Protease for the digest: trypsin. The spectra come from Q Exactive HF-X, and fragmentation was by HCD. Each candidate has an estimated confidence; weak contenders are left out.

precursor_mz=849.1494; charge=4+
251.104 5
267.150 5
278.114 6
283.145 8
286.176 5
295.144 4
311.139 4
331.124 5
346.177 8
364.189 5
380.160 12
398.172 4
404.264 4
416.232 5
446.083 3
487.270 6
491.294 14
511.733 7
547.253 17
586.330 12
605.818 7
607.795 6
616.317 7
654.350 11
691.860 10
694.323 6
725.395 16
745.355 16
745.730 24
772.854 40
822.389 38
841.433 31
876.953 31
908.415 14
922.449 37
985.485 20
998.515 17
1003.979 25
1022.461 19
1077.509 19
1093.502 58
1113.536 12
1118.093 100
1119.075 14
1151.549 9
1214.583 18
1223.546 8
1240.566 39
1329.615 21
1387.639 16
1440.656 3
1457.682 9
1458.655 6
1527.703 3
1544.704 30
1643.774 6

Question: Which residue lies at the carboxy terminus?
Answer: Arginine (R).

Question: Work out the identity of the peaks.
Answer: 251.104 (YS internal) | 267.150 (FF-28 internal) | 278.114 (YN internal) | 283.145 (FY-28 internal) | 295.144 (FF internal) | 311.139 (FY internal) | 331.124 (SQD internal) | 346.177 (YSL-18 internal) | 364.189 (YSL internal) | 380.160 (FYS-18 internal) | 398.172 (FYS internal) | 404.264 (y3) | 416.232 (b4) | 487.270 (b5) | 491.294 (y4) | 511.733 (b9(2+)) | 547.253 (b10(2+)) | 607.795 (y10(2+)) | 616.317 (b6) | 654.350 (y5) | 694.323 (b12(2+)) | 725.395 (y6) | 745.355 (b7) | 772.854 (y13(2+)) | 822.389 (y14(2+)) | 908.415 (b8) | 922.449 (y16(2+)) | 985.485 (y8) | 1003.979 (y17(2+)) | 1022.461 (b9) | 1077.509 (y18(2+)) | 1093.502 (b10) | 1113.536 (y9) | 1214.583 (y10) | 1223.546 (b11-17) | 1240.566 (b11) | 1329.615 (y11) | 1387.639 (b12) | 1440.656 (y12-17) | 1457.682 (y12) | 1544.704 (y13) | 1643.774 (y14)

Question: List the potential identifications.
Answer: KGMVAEEYNAFFYSLVSQDTQEMAYSTKR
Chance of being right: 99%

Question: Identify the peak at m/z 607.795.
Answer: The m/z 607.795 peak is y10(2+), meaning the last 10 residues (TQEMAYSTKR), charge 2+.